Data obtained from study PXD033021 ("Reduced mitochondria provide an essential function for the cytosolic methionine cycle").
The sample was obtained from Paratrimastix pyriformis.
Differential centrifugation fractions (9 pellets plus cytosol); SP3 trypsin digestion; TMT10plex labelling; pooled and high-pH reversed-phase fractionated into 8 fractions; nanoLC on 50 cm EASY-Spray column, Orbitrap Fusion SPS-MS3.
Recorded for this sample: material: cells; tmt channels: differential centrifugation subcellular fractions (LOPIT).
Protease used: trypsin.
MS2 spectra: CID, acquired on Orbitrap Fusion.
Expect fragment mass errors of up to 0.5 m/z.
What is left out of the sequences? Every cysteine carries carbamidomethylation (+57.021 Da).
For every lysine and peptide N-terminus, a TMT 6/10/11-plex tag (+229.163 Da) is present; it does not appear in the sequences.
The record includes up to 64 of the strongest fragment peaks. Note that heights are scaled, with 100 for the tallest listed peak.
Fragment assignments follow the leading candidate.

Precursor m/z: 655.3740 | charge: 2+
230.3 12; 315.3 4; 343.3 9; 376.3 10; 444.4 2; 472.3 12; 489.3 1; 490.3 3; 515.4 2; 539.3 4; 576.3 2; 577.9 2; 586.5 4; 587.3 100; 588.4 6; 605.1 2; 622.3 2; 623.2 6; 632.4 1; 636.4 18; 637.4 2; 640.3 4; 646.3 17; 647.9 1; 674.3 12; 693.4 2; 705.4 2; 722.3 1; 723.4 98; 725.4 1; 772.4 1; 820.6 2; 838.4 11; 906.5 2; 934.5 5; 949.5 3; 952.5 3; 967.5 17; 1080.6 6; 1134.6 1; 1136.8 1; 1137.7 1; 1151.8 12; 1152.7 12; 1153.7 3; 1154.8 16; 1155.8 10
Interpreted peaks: 315.3 is a1 | 343.3 is b1 | 376.3 is y1 | 472.3 is b2 | 539.3 is y2 | 587.3 is b3 | 588.4 is b3 13C | 636.4 is y3 | 637.4 is y3 13C | 674.3 is b4 | 705.4 is y4-18 | 723.4 is y4 | 820.6 is y5-18 | 838.4 is y5 | 934.5 is b6 | 949.5 is y6-18 | 967.5 is y6
Leading candidate: IEDSPYK
How sure: 99%
Lower-ranked matches: n/a
PTMs: only the fixed ones
Elemental formula: C54[13C]8H98N10[15N]2O18
Monoisotopic mass: 1308.7331 Da
Precursor mass error: +0.3 ppm
Share of listed intensity explained: 70%
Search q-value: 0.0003
Protein match: CRE-RME-8 protein (PAPYR_609, A0ABQ8UXX0)
Protein positions: 932-938
Organism: Paratrimastix pyriformis
Neutral mass: 1308.733 Da
Order not fixed by the main ion series: none